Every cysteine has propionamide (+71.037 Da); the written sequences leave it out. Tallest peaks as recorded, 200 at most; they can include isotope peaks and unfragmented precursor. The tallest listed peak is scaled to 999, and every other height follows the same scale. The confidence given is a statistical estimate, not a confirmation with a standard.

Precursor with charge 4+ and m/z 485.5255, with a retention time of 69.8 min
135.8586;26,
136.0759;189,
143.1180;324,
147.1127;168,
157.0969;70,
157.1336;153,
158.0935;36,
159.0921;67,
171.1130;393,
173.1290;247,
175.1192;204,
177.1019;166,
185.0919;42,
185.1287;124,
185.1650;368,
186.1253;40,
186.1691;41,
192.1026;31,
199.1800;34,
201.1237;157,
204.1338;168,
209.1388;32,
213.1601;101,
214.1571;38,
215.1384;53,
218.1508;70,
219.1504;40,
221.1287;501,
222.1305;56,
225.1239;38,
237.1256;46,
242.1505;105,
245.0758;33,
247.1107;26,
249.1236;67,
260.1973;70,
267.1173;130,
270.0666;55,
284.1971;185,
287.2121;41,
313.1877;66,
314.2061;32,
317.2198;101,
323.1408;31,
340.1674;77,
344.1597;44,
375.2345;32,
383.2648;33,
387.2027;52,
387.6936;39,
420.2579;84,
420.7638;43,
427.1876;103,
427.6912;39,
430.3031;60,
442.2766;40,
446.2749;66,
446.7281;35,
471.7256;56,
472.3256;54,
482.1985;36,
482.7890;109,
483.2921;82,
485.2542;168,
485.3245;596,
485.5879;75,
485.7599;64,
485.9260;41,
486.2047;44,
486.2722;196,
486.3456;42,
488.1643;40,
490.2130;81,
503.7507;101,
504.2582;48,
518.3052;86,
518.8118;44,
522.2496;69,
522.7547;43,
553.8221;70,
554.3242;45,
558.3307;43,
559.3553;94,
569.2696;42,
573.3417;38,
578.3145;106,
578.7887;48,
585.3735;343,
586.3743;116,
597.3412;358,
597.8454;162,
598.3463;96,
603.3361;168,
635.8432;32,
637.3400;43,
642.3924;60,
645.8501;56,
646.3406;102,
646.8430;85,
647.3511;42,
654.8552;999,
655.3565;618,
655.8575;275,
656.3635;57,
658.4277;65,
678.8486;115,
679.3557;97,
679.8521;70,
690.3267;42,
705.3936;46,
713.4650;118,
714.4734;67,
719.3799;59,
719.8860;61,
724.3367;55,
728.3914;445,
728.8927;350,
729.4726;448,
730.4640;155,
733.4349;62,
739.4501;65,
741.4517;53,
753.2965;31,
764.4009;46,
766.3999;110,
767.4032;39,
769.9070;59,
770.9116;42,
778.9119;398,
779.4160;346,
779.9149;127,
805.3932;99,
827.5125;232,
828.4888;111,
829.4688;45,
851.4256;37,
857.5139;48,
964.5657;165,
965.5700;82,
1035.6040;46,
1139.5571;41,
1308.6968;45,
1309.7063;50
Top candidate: VALVTFN[+0.9840]SAAHNKPSLIR
Match confidence: 99%
Modified residues: deamidation on N7 | Calculated mass: 1938.0687 Da | Precursor error: +2.2 ppm | Share of listed intensity explained: 58% | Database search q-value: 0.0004 | Source protein: Cullin-associated NEDD8-dissociated protein 1 (CAND1, Q86VP6) | Location: 1025-1042 | Protein's organism: Homo sapiens | Measured neutral mass: 1938.073 Da | Residues whose order the peaks leave open: V1-A2, P14-S15
Annotated peaks: [(143.12, "a2"), (157.10, "int PS-28"), (157.13, "int AL-28"), (158.09, "y1-17"), (171.11, "b2"), (173.13, "int VT-28"), (175.12, "y1"), (185.09, "int PS"), (185.13, "int AL"), (185.17, "int LV-28"), (186.17, "int LV-28 13C"), (201.12, "int VT"), (213.16, "int LV"), (221.13, "int TF-28"), (222.13, "int TF-28 13C"), (249.12, "int TF"), (284.20, "b3"), (313.19, "int KPS"), (314.21, "int LVT"), (383.26, "b4"), (482.79, "y8(2+)"), (483.29, "y8(2+) 13C"), (518.31, "y9(2+)"), (518.81, "y9(2+) 13C"), (553.82, "y10(2+)"), (554.32, "y10(2+) 13C"), (585.37, "y5"), (586.37, "y5 13C"), (597.34, "y11(2+)"), (597.85, "y11(2+) 13C"), (598.35, "y11(2+) 13C2"), (645.85, "y12-18(2+)"), (646.34, "y12-17(2+)"), (646.84, "y12-17(2+) 13C"), (654.86, "y12(2+)"), (655.36, "y12(2+) 13C"), (655.86, "y12(2+) 13C2"), (656.36, "y12(2+) 13C3"), (713.47, "y6"), (714.47, "y6 13C"), (719.38, "y13-18(2+)"), (719.89, "y13-17(2+)"), (728.39, "y13(2+)"), (728.89, "y13(2+) 13C"), (769.91, "b15(2+)"), (778.91, "y14(2+)"), (779.42, "y14(2+) 13C"), (779.91, "y14(2+) 13C2"), (827.51, "y7"), (964.57, "y8"), (965.57, "y8 13C"), (1035.60, "y9"), (1308.70, "y12"), (1309.71, "y12 13C")]

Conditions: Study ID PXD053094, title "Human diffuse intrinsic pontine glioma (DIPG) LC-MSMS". Organism of origin: Homo sapiens. Sample conditions: material: anti-Flag immunoprecipitate from whole-cell lysate; extract: Flag affinity pull-down, SDS-PAGE gel bands. Proteolysis was carried out with trypsin. Acquisition details: instrument Q Exactive HF, fragmentation HCD.